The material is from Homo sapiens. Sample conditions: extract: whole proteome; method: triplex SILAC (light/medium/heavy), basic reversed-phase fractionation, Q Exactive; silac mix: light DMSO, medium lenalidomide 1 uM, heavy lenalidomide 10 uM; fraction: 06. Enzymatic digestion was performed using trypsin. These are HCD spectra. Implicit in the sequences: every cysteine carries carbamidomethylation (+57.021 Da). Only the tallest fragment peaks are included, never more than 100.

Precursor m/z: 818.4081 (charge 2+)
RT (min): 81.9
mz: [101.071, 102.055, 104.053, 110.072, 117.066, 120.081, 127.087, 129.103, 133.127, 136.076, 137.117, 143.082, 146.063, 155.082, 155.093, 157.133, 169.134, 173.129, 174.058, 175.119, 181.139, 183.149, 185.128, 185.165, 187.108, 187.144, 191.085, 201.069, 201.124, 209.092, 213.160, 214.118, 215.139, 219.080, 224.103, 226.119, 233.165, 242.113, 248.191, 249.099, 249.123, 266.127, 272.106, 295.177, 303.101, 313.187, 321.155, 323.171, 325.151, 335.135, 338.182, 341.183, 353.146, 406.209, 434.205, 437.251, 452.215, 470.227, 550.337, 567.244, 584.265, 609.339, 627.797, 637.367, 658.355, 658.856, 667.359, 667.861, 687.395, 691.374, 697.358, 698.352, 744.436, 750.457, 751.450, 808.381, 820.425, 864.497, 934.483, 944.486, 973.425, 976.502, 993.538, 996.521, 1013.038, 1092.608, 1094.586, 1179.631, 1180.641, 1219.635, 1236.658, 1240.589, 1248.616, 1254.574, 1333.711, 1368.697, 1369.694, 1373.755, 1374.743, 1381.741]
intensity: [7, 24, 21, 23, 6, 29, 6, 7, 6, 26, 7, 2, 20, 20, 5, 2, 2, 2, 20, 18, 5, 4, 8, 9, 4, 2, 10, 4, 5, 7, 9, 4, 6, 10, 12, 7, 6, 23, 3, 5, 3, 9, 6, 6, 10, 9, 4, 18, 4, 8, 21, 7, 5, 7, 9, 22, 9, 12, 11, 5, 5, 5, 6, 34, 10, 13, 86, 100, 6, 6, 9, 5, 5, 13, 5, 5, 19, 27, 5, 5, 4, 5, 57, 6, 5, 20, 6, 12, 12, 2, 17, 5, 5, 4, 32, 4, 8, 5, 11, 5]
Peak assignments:
ion	m/z
y1	175.119
y2	338.182
y3	437.251
y4	550.337
y5	637.367
y6	750.457
y7	864.497
y8	993.538
y9	1092.608
y10	1179.631
y11	1236.658
y12	1333.711
y12^2+	667.359
b1	174.058
b2	303.101
y2-NH3	321.155
y8-NH3	976.502
y11-NH3	1219.635
y12-H2O^2+	658.355
a1	146.063
internal PG-CO	127.087
internal PG	155.082
internal LS-CO	173.129
internal IV-CO	185.165
internal SV	187.108
internal LS	201.124
internal IV	213.160
internal PGS-H2O	224.103
internal PGS	242.113
internal PGSV	341.183
internal PGSVE	470.227
internal PGSVEN	584.265
immonium E	102.055
immonium M	104.053
immonium Y	136.076
y12-H2O^2+ 13C	658.856
y12^2+ 13C	667.861
y10 13C	1180.641
Leading candidate: [Acetyl]-MEPGSVENLSIVYR - 0.99
Modifications: acetylation on the N-terminus
Theoretical neutral mass: 1634.7974 Da
Mass error: +2.6 ppm
Source protein: RNA pseudouridylate synthase domain-containing protein 1 (RPUSD1, Q9UJJ7)
Position in protein: 1-14
Protein's organism: Homo sapiens
Precursor neutral mass: 1634.802 Da
Residues whose order the peaks leave open: none